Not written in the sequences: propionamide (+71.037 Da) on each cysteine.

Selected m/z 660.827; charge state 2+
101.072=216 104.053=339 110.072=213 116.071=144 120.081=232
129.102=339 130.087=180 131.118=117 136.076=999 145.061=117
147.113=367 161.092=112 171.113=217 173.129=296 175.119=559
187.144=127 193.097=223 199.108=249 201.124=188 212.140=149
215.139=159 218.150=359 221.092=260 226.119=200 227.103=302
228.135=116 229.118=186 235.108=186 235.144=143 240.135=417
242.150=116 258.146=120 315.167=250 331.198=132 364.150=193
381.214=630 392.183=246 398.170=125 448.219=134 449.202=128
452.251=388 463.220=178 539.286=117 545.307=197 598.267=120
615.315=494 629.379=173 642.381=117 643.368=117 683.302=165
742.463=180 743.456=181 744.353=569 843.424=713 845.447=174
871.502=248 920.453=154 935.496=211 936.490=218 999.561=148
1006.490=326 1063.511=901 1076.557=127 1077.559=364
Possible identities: {"GSIGYVEYAYAK": "99%"}
Mods: none | Theoretical neutral mass: 1319.6398 Da | Cleavages seen: 10 of 11 | Specificity: one end was not made by the enzyme
Assigned peaks:
| m/z | ion |
|---|---|
| 136.076 | Imm-Y |
| 1063.511 | y(9) |
| 843.424 | y(7) |
| 381.214 | y(3) |
| 744.353 | y(6) |
| 615.315 | y(5) |
| 240.135 | b(3)-H2O |
| 452.251 | y(4) |
| 147.113 | y(1) |
| 218.150 | y(2) |
| 129.102 | y(1)-H2O |
| 1006.490 | y(8) |
| 221.092 | int(GY) |
| 315.167 | b(4) |
| 392.183 | int(YVE) |
| 193.097 | int(GY-CO) |
| 171.113 | int(IG) |
| 364.150 | int(EYA) |
| 201.124 | y(2)-NH3 |
| 235.108 | int(YA) |
| 229.118 | int(VE) |
| 130.087 | y(1)-NH3 |
| 463.220 | int(VEYA) |
| 449.202 | int(GYVE) |
| 398.170 | int(YAY) |
| 258.146 | b(3) |
| 145.061 | b(2) |

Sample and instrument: The protease here was trypsin. The experiment used Q Exactive as its mass spectrometer.